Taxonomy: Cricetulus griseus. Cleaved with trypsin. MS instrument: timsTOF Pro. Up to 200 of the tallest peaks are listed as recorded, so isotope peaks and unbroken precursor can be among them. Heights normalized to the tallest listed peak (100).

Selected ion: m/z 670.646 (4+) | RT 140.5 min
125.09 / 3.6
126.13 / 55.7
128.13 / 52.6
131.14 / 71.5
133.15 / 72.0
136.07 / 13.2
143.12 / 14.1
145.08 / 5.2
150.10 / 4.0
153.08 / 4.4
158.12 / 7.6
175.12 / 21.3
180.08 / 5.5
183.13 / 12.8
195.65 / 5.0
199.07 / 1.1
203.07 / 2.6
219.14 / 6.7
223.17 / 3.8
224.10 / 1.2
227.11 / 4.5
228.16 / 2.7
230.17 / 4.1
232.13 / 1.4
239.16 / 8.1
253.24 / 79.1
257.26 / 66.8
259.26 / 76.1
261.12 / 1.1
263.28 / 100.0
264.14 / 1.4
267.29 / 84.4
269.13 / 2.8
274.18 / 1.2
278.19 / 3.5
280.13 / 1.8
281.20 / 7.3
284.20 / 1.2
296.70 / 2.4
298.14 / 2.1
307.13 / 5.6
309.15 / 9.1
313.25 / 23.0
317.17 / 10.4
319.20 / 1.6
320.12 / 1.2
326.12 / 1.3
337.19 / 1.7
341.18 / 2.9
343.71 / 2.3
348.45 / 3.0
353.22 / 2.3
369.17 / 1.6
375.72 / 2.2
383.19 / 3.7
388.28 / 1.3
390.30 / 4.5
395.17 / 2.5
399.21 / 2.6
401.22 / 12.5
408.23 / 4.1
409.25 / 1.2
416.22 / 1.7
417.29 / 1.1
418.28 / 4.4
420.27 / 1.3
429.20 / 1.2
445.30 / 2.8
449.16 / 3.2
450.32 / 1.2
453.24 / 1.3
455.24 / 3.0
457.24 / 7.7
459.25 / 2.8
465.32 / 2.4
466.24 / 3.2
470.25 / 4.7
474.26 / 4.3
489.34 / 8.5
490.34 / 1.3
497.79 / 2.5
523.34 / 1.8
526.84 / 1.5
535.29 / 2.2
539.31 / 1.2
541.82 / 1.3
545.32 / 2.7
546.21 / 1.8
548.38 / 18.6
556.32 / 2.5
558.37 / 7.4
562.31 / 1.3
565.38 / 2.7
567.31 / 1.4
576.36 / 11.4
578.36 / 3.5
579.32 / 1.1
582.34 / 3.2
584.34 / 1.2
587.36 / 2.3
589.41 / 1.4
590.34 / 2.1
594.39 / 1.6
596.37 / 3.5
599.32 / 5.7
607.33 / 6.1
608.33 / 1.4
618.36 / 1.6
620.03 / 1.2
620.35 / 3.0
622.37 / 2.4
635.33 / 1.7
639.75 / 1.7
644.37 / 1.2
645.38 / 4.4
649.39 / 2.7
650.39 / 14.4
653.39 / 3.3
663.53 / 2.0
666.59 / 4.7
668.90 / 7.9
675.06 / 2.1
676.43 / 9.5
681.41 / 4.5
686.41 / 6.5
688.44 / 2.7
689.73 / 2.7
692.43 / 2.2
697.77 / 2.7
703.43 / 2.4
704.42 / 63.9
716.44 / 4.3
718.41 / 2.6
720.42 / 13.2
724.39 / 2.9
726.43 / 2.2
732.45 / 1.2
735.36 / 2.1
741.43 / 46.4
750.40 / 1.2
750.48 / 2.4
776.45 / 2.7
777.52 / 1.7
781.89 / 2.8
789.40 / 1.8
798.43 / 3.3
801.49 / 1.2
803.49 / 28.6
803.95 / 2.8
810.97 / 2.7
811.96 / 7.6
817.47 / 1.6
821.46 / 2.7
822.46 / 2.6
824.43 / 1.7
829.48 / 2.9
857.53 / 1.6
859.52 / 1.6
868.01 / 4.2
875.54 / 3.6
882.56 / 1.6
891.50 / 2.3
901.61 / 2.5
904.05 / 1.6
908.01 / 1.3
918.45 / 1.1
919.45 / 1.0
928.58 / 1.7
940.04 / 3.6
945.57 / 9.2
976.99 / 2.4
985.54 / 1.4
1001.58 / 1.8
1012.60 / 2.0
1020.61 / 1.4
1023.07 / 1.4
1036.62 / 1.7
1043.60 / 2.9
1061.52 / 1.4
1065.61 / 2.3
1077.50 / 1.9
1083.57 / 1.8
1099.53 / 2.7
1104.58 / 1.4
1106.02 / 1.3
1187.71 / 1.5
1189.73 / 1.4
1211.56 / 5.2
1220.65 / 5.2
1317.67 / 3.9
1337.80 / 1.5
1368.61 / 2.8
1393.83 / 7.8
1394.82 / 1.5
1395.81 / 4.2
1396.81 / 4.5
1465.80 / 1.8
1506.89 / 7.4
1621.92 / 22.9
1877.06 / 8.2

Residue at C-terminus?
The residue is arginine (R).

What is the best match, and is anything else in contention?
1. [+304.2071]-IASQVAALDLGYK[+304.2071]PGIDAIR, firm

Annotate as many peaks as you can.
126.13 reporter ion, 128.13 reporter ion, 131.14 reporter ion, 133.15 reporter ion, 175.12 y_1, 390.30 a_1, 457.24 y_4-NH3, 489.34 b_2, 490.34 b_2+i, 548.38 a_3, 558.37 b_3-H2O, 576.36 b_3, 578.36 y_8-H2O^2, 587.36 y_5, 644.37 y_6, 653.39 int GYK[+304.2071], 668.90 y_9^2, 686.41 b_4-H2O, 704.42 b_4, 724.39 y_7-NH3, 741.43 y_7, 803.49 b_5, 868.01 y_13^2, 945.57 b_7, 1043.60 y_17-H2O^2, 1187.71 b_18-H2O^2, 1393.83 y_10, 1506.89 y_11, 1621.92 y_12, 1877.06 y_15

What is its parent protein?
NADH-ubiquinone oxidoreductase 75 kDa subunit, mitochondrial (Ndufs1, G3HDL7), residues 519 to 538.